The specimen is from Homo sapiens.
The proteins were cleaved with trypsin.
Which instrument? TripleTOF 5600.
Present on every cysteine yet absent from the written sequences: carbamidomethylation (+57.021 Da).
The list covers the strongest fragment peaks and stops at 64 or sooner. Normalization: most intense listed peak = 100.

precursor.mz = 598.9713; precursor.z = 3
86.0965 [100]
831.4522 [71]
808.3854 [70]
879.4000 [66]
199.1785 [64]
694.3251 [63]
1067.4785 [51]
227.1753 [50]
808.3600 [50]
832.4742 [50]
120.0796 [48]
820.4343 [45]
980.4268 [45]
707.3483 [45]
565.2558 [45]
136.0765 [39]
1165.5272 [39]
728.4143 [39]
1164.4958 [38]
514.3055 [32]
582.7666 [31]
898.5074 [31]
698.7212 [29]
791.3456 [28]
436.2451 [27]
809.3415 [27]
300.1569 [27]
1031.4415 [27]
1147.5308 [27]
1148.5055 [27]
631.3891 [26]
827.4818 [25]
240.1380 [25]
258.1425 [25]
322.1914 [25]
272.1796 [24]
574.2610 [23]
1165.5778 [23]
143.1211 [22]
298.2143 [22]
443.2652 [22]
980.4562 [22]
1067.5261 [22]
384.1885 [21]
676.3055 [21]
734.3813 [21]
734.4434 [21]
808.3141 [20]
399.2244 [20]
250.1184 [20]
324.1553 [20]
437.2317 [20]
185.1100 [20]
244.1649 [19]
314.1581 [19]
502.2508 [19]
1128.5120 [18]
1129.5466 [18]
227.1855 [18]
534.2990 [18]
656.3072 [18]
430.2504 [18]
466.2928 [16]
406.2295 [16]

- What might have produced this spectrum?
  #1 IIAVSFPSTANEENFR - very strong, 99%

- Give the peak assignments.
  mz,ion
86.0965,Imm-L/I
120.0796,Imm-F
199.1785,a(2)
227.1753,b(2)
298.2143,b(3)
322.1914,y(2)
574.2610,y(10)-NH3++
582.7666,y(10)++
631.3891,b(6)
656.3072,y(11)++
676.3055,y(5)-H2O
694.3251,y(5)
791.3456,y(6)-NH3
808.3600,y(6)
879.4000,y(7)
898.5074,b(9)-H2O
980.4562,y(8)
1067.4785,y(9)
1147.5308,y(10)-NH3

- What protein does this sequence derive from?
  Tensin-1 (TNS1, Q9HBL0), residues 147 to 162.

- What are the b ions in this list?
  b2, b3 and b6.